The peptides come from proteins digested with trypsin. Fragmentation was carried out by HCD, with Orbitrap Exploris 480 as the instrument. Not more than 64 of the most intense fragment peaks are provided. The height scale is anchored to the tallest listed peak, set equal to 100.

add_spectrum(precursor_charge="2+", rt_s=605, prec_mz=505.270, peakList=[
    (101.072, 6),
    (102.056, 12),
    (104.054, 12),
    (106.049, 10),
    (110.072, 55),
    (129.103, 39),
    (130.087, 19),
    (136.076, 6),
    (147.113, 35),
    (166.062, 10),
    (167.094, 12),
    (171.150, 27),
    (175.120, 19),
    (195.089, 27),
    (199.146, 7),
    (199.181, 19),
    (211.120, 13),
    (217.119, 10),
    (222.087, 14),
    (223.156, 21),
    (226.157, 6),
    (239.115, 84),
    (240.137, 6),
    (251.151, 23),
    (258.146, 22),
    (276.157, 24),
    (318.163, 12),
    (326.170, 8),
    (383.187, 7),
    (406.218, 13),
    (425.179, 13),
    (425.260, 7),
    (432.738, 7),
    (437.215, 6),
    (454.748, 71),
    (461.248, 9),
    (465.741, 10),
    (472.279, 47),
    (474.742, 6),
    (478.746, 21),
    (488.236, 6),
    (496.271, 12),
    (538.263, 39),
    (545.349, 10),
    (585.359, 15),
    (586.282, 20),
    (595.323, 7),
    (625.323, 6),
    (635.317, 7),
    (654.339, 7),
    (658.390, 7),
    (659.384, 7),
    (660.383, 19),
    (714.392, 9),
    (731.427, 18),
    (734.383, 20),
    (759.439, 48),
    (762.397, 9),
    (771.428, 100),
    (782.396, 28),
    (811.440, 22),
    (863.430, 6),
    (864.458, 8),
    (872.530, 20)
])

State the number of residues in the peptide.
Residues: 9.

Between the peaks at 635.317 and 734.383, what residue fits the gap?
The residue matching the gap of 99.066 is valine (V), residue mass 99.068.

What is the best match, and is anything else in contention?
THGELPVEK
Conf.: very high, 99%

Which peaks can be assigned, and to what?
147.11: y1 | 276.16: y2 | 472.28: y4 | 585.36: y5 | 771.43: y7 | 454.75: y8^2 | 239.12: b2 | 425.18: b4 | 538.26: b5 | 635.32: b6 | 318.16: b6^2 | 734.38: b7 | 863.43: b8 | 129.10: y1-H2O | 130.09: y1-NH3 | 258.15: y2-H2O | 211.12: a2 | 496.27: p-H2O^2 | 167.09: int(HG-CO) | 195.09: int(HG) | 326.17: int(PVE) | 437.22: int(HGEL) | 102.06: Imm-E | 110.07: Imm-H

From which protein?
sulfate adenylyltransferase (SAMN02745219_03055, A0A1M6L4S9, Desulfofundulus thermosubterraneus), residues 213 to 221.